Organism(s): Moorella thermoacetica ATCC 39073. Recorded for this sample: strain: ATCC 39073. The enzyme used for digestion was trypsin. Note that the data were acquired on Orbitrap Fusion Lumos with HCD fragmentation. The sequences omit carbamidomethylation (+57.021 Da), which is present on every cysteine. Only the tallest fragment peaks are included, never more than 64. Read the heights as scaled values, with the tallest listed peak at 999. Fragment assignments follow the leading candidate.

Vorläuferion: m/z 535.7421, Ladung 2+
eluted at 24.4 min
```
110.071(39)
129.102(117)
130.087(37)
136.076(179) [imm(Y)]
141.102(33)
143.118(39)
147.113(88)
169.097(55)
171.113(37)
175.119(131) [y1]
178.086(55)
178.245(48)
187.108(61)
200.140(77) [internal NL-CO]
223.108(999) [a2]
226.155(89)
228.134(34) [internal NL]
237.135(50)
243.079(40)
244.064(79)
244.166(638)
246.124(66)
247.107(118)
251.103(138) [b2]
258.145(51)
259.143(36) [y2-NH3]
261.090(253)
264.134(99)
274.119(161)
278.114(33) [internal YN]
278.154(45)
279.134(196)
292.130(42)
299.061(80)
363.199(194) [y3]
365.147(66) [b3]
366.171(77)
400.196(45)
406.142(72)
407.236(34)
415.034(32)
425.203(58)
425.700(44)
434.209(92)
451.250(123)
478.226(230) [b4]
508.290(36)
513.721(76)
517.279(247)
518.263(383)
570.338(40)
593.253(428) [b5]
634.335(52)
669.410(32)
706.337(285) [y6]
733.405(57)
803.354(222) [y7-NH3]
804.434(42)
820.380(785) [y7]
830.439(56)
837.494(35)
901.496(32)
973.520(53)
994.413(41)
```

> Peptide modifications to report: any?
No, nothing to report.

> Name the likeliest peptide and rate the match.
* SYNLDDSTR (0.99)
Probably co-isolated: VAPAVAM(+15.99)AVAR, charge 2, m/z 536.30; its peaks: 171.113 b2, 634.335 y6, 733.405 y7, 804.434 y8, 901.496 y9